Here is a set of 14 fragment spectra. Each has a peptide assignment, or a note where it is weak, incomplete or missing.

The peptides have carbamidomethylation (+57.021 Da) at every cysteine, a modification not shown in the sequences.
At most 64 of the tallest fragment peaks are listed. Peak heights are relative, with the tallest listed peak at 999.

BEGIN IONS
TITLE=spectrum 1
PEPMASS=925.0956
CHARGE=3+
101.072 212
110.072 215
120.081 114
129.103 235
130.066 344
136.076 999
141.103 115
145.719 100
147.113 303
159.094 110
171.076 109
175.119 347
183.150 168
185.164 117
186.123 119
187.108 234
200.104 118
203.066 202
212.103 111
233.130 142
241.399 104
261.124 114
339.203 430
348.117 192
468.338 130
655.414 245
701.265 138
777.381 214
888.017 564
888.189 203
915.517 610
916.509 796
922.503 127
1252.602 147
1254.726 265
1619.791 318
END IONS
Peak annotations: no ion series assigned
Ranking: none found

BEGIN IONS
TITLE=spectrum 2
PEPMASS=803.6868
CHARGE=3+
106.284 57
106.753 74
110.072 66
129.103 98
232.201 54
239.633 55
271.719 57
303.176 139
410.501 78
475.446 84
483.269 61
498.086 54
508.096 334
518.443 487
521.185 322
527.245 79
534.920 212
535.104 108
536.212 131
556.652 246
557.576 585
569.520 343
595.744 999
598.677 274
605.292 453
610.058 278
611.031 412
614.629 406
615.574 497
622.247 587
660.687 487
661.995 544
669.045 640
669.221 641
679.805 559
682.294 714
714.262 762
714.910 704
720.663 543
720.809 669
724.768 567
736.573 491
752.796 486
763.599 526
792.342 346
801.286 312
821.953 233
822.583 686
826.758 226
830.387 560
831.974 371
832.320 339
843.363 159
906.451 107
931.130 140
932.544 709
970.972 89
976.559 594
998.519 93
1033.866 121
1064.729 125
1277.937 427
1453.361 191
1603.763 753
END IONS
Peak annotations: no ion series assigned
Ranking: none found

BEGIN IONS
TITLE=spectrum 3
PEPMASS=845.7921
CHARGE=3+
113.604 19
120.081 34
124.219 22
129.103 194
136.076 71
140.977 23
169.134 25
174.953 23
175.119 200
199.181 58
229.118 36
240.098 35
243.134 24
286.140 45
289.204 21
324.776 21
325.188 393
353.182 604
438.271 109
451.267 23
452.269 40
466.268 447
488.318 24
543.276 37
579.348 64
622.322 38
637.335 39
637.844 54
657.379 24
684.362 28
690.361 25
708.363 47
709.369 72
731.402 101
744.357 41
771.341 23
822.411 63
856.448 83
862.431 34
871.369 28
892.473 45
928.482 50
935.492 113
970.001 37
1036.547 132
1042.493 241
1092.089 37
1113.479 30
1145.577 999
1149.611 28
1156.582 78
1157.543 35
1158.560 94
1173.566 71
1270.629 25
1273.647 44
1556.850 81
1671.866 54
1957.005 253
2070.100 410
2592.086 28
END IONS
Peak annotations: no ion series assigned
Ranking: no peptide assigned

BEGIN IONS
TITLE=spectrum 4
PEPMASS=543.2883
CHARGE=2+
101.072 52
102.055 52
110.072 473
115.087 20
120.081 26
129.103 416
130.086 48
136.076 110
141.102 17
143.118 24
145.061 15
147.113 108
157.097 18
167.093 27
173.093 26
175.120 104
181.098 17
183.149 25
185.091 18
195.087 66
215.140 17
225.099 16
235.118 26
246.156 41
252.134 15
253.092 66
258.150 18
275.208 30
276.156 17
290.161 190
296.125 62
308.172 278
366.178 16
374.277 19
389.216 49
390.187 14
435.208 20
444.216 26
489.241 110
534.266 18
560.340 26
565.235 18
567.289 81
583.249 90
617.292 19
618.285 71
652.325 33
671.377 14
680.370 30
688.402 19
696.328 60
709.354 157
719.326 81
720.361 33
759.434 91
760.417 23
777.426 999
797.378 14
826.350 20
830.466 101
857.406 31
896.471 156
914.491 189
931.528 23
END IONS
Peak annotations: no ion series assigned
Ranking: unknown

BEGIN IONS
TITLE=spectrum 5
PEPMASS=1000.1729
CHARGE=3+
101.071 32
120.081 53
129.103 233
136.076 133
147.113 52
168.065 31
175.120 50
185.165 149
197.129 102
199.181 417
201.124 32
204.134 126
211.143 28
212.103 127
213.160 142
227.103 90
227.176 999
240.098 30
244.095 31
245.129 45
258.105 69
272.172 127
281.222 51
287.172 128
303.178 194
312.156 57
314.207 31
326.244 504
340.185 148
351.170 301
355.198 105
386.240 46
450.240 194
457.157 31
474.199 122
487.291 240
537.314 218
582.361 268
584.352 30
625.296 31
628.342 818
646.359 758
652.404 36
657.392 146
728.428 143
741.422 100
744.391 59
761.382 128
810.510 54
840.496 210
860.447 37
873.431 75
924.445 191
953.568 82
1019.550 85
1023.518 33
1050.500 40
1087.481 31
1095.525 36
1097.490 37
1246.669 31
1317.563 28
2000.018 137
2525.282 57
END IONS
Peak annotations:
147.113 → y1 +K
204.134 → y2 +G
351.170 → y3 +M[+15.9949]
450.240 → y4 +V
646.359 → y6 +PV
761.382 → y7 +D
924.445 → y8 +Y
227.176 → b2 +LL
326.244 → b3 +V
810.510 → b8
129.103 → y1-H2O
287.172 → y3-CH4SO
386.240 → y4-CH4SO
582.361 → y6-CH4SO
860.447 → y8-CH4SO
1023.518 → y9-CH4SO
199.181 → a2
185.165 → internal LV-CO
197.129 → internal PV
201.124 → internal IS
211.143 → internal LP
213.160 → internal LV
227.103 → internal PE
244.095 → internal EN
312.156 → internal DPV
340.185 → internal LPE
355.198 → internal PEK
744.391 → internal PEKFIE
120.081 → F immonium
136.076 → Y immonium
Ranking:
* LLVISGNLPEKFIEENDYYDPVVM[+15.9949]GK: 0.90
Bond coverage: 10 of 25

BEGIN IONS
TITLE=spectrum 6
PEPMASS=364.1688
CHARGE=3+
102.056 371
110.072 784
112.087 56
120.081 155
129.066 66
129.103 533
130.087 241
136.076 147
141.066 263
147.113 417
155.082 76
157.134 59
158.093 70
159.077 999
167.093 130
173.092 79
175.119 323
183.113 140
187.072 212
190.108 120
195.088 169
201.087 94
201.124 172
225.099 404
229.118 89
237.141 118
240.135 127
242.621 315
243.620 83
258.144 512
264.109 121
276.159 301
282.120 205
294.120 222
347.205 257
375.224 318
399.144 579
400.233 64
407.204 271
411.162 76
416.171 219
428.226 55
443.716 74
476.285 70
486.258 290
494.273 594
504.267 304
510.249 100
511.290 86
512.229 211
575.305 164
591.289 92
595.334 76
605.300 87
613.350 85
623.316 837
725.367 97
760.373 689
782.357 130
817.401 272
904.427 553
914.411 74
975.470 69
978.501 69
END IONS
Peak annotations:
175.119 → y1 +R
347.205 → y3 +AT
494.273 → y4 +F
623.316 → y5 +E
760.373 → y6 +H
817.401 → y7 +G
904.427 → y8 +S
975.470 → y9 +A
187.072 → b2 +DA
158.093 → y1-NH3
605.300 → y5-H2O
443.716 → y8-H2O++
159.077 → a2
264.109 → internal SGH-H2O
282.120 → internal SGH
411.162 → internal SGHE
102.056 → E immonium
110.072 → H immonium
112.087 → R-NH3 immonium
120.081 → F immonium
Ranking:
* DASGHEFATR: 0.99
Bond coverage: 8 of 9

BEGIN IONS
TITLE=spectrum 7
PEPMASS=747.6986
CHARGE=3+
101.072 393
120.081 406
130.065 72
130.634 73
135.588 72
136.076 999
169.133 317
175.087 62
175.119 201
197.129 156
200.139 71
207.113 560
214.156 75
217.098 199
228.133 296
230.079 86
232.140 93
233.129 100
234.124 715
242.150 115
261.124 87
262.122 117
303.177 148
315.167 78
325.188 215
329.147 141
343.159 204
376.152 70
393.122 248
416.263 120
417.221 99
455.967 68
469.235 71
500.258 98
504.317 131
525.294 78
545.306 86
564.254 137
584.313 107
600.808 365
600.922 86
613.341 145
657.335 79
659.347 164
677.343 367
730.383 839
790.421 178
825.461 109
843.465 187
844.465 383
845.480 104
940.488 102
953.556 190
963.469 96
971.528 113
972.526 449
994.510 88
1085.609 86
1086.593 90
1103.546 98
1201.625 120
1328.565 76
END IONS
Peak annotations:
175.119 → y1 +R
417.221 → y3 +QN
564.254 → y4 +M[+15.9949]
677.343 → y5 +L
790.421 → y6 +L
469.235 → y7++ +M[+15.9949]
262.122 → b2 +NF
500.258 → y4-CH4SO
613.341 → y5-CH4SO
234.124 → a2
343.159 → internal VQD
101.072 → Q immonium
120.081 → F immonium
136.076 → Y immonium
Ranking:
* NFPVNNVQDLYM[+15.9949]LLM[+15.9949]QNR: 0.90
Bond coverage: 7 of 17

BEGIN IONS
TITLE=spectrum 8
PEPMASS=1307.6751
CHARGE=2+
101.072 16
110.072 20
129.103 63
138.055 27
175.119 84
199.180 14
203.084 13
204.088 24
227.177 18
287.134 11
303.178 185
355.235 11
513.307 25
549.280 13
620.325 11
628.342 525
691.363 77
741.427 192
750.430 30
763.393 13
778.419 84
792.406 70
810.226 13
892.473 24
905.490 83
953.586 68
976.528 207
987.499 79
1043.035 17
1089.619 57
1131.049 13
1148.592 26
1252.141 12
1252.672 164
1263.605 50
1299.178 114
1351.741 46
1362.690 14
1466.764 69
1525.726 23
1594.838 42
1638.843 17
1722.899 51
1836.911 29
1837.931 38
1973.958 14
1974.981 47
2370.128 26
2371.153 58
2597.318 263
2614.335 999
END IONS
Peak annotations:
175.119 → y1 +R
549.280 → y4 +CTL
620.325 → y5 +A
691.363 → y6 +A
792.406 → y7 +T
905.490 → y8 +L
976.528 → y9 +A
1089.619 → y10 +I
1252.672 → y11 +Y
1351.741 → y12 +V
1466.764 → y13 +D
1594.838 → y14 +Q
1722.899 → y15 +Q
1836.911 → y16 +N
1973.958 → y17 +H
987.499 → y17++
227.177 → b2 +IL
355.235 → b3 +Q
513.307 → b5 +SA
778.419 → b7 +QH
892.473 → b8 +N
1148.592 → b10 +QQ
1263.605 → b11 +D
1362.690 → b12 +V
1525.726 → b13 +Y
1638.843 → b14 +I
2370.128 → y21-H2O
2371.153 → y21-NH3
199.180 → a2
750.430 → a7
1299.178 → parent-NH3++
2614.335 → parent
287.134 → internal QSA
101.072 → Q immonium
110.072 → H immonium
Ranking:
* ILQSAQHNQQDVYIALTAACTLR: 0.99
Bond coverage: 18 of 22

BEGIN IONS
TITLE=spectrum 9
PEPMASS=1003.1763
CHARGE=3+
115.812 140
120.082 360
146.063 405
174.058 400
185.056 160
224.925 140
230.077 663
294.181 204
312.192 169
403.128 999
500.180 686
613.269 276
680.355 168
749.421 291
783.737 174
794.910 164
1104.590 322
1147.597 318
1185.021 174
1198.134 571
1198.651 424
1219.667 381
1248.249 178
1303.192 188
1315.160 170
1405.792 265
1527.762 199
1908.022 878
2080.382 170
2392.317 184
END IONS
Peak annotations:
294.181 → y2 +FK
749.421 → y7
1219.667 → y12
1405.792 → y14 +SV
1908.022 → y18
1147.597 → y22++
1198.134 → y23++ +T
1303.192 → y25++ +PL
174.058 → b1 +[+42.0106]-M
403.128 → b3 +DN
500.180 → b4 +P
613.269 → b5 +L
146.063 → a1
230.077 → internal DN
312.192 → internal PLT
120.082 → F immonium
Ranking:
* [+42.0106]-MDNPLTSAEVFQLNSVSGGLRPGTISFK: 0.90
Bond coverage: 10 of 27

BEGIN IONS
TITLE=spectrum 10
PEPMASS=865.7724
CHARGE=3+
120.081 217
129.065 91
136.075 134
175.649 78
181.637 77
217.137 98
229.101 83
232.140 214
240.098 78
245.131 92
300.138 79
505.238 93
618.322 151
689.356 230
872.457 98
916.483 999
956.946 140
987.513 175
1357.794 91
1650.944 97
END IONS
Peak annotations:
232.140 → y2 +GR
505.238 → y5 +TGD
618.322 → y6 +L
689.356 → y7 +A
916.483 → y10 +GGL
987.513 → y11 +A
245.131 → b2 +LM
217.137 → a2
129.065 → internal AG
229.101 → internal PM
300.138 → internal APM
120.081 → F immonium
136.075 → Y immonium
Ranking:
* LMYEAAPMAFLIEQAGGLALTGDGR: 0.90
Bond coverage: 7 of 24

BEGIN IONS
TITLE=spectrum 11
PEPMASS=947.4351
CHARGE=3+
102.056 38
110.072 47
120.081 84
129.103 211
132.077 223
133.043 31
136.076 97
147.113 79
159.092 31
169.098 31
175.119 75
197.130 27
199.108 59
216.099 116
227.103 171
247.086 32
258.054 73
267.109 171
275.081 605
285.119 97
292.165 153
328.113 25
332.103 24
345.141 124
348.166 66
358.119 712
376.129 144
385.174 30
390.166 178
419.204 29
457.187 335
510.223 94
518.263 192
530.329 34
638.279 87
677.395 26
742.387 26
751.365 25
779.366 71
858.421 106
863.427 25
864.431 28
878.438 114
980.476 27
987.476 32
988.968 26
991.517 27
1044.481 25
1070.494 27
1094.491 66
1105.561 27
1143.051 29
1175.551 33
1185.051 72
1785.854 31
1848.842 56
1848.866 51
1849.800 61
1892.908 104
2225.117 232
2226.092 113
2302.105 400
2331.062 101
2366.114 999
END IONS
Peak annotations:
147.113 → y1 +K
510.223 → y4 +SM[+15.9949]E
638.279 → y5 +Q
751.365 → y6 +L
1094.491 → y9 +DDL
1848.842 → y17
988.968 → y18++ +K
1070.494 → y19++ +Y
2366.114 → y21 +PE
275.081 → b2 +NC
376.129 → b3 +T
2331.062 → b21
129.103 → y1-H2O
980.476 → y18-NH3++
2302.105 → y21-CH4SO
258.054 → b2-NH3
358.119 → b3-H2O
457.187 → b4-H2O
247.086 → a2
199.108 → internal PE-CO
216.099 → internal QS
227.103 → internal PE
292.165 → internal YK
390.166 → internal PEY
518.263 → internal PEYK
102.056 → E immonium
133.043 → C(cam) immonium
136.076 → Y immonium
Ranking:
* NCTVPEYKPGSVEGLDDDLLQSM[+15.9949]EK: 0.90
Bond coverage: 11 of 24

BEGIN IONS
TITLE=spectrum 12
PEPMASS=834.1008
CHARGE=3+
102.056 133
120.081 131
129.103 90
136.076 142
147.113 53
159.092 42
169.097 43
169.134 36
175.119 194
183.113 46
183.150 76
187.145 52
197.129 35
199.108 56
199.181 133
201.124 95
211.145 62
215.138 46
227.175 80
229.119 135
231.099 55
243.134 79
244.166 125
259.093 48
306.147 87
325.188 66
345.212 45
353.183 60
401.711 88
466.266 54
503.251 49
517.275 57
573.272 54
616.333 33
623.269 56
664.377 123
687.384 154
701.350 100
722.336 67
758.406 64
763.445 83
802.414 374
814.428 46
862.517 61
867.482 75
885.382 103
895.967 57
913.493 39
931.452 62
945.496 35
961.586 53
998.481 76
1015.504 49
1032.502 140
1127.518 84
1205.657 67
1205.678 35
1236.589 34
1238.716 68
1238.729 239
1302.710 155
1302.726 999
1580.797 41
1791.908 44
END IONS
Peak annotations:
147.113 → y1 +K
244.166 → y2 +P
345.212 → y3 +T
353.183 → y6++ +CLS
802.414 → y7 +P
401.711 → y7++
931.452 → y8 +E
1032.502 → y9 +T
227.175 → b2 +LL
129.103 → y1-H2O
722.336 → y13-NH3++
199.181 → a2
503.251 → internal PYLE
616.333 → internal PYLEL
701.350 → internal PTPYLE
102.056 → E immonium
136.076 → Y immonium
Ranking:
* LLPTPYLELVEEATEPCLSTPK: 0.90
Bond coverage: 8 of 21

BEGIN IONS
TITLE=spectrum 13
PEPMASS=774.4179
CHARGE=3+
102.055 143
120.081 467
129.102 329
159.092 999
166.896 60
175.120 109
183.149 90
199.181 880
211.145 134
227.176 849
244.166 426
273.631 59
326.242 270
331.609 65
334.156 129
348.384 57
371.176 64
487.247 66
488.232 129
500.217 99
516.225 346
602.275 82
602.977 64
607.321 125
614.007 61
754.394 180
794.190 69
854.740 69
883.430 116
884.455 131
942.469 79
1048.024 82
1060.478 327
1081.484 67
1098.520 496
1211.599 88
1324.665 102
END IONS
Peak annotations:
175.120 → y1 +R
607.321 → y5
754.394 → y6 +F
883.430 → y7 +E
1098.520 → y9 +SQ
1211.599 → y10 +L
884.455 → y15++
1048.024 → y18++ +VLD
227.176 → b2 +II
326.242 → b3 +V
1081.484 → y9-NH3
199.181 → a2
102.055 → E immonium
120.081 → F immonium
Ranking:
* IIVLDEADKLLSQEFTSLMR: 0.90
Bond coverage: 9 of 19

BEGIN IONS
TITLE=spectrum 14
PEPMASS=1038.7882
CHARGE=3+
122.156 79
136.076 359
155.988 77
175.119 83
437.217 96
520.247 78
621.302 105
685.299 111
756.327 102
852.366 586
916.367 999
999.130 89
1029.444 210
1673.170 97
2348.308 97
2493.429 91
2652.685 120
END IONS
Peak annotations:
175.119 → y1 +R
437.217 → y3 +FD
685.299 → y5 +TM[+15.9949]
756.327 → y6 +A
916.367 → y7 +C
1029.444 → y8 +L
621.302 → y5-CH4SO
852.366 → y7-CH4SO
136.076 → Y immonium
Ranking:
* ELEEGSMM[+15.9949]DLIQGSYGTDLLCATM[+15.9949]FDR: 0.30
* ELEEGSM[+15.9949]MDLIQGSYGTDLLCATM[+15.9949]FDR: 0.30
* anything else: 0.40
Positional isomers that this scan does not fully resolve.

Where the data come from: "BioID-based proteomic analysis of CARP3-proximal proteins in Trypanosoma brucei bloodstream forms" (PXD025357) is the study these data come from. The sample originates from Trypanosoma brucei. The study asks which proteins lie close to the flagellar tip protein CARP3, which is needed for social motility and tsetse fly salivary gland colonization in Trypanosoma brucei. Digestion enzyme: trypsin. For these measurements the instrument was Q Exactive. Fragments with a clear isotope pattern were recalculated as singly charged ions.